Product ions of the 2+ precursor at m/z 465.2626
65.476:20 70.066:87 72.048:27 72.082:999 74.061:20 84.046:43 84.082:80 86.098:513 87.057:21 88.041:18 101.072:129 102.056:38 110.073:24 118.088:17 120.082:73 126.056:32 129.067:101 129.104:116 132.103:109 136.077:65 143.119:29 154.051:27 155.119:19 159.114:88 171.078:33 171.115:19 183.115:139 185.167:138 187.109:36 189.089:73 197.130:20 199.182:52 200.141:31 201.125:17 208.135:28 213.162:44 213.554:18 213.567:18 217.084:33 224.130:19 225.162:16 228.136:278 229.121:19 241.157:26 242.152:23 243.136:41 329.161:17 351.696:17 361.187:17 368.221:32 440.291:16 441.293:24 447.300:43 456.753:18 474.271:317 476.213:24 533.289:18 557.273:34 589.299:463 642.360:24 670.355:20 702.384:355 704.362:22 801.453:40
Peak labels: {"y1": 132.103, "y4": 474.271, "y5": 589.299, "y6": 702.384, "y6^2+": 351.696, "y7": 801.453, "b2": 129.067, "b3": 228.136, "y2-18": 243.136, "a2": 101.072, "a3": 200.141, "AV-28 internal": 143.119, "AV internal": 171.115, "VL-28 internal": 185.167, "LD-28 internal": 201.125, "VL internal": 213.162, "LD internal": 229.121, "DGR internal": 329.161, "imm(V)": 72.082, "imm(E-18)": 84.046, "imm(L/I)": 86.098, "imm(D)": 88.041, "imm(E)": 102.056}
Assignment: GAVLDGREL
Confidence in the match: secure
Molecular formula: C39H68N12O14
Error: +13.8 ppm
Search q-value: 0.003
Protein: Serine/arginine-rich splicing factor 2 (SRSF2, Q01130)
Residues: 77-85
Taxon: Homo sapiens
Measured neutral mass: 928.511 Da
Residues the ladder does not order: G1-A2, G6-E8

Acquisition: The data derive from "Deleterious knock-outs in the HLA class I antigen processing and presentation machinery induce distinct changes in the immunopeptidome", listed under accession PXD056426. Sample source (organism): Homo sapiens. Sample details: strain: HAP1; material: cultured cells; extract: HLA class I immunopeptides (W6/32 immunoprecipitation). Protease: none. The spectra come from Q Exactive HF, and fragmentation was by HCD.